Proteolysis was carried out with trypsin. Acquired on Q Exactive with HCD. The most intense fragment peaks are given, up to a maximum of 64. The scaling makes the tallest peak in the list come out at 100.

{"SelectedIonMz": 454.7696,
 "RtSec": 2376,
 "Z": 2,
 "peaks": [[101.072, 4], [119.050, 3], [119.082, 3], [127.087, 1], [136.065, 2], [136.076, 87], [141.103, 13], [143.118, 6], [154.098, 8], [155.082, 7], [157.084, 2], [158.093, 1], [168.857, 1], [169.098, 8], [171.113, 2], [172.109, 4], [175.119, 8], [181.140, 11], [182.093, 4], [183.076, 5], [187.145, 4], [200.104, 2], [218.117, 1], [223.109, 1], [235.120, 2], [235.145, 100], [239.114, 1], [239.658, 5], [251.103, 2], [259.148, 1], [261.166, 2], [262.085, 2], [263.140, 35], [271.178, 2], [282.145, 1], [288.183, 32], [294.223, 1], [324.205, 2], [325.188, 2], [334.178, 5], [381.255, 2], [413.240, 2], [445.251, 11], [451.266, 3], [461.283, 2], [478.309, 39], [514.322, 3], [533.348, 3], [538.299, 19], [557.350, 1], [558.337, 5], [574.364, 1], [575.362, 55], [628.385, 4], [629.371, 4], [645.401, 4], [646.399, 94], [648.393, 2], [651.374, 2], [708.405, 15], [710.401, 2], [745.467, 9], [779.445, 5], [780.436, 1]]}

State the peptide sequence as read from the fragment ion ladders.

For precursor m/z 454.7696 and charge 2+: neutral mass 907.525 Da.

Beginning at water plus a proton (19.018), read the y ions from the C-terminus:
y1 181.140: +162.122 = R(+6.02)
y2 294.223: +113.083 = L/I
y3 381.255: +87.032 = S
y4 478.309: +97.054 = P
y5 575.362: +97.053 = P
y6 646.399: +71.037 = A
y7 745.467: +99.068 = V
From the last y ion to the whole peptide (MH+): 163.06 = Y

b ions: N-terminus first, starting mass one proton (1.007):
b2 263.140: +262.133 = possibly V + Y
b3 334.178: +71.038 = A

This spectrum was matched to YVAPPSLR[+6.0201], which has a computed mass of 907.522 Da. Caveat: nothing in these steps tells L from I.

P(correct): 99%
Matched peaks:
| m/z | ion |
|---|---|
| 235.145 | a2 |
| 646.399 | y6 |
| 136.076 | imm. Y |
| 575.362 | y5 |
| 478.309 | y4 |
| 263.140 | b2 |
| 288.183 | y5++ |
| 141.103 | internal-AP-CO |
| 181.140 | y1 |
| 745.467 | y7 |
| 169.098 | internal-AP |
| 143.118 | internal-VA-CO |
| 334.178 | b3 |
| 558.337 | y5-NH3 |
| 239.658 | y4++ |
| 629.371 | y6-NH3 |
| 628.385 | y6-H2O |
| 381.255 | y3 |
| 171.113 | internal-VA |
| 461.283 | y4-NH3 |
| 294.223 | y2 |
| 557.350 | y5-H2O |
| 282.145 | internal-PPS |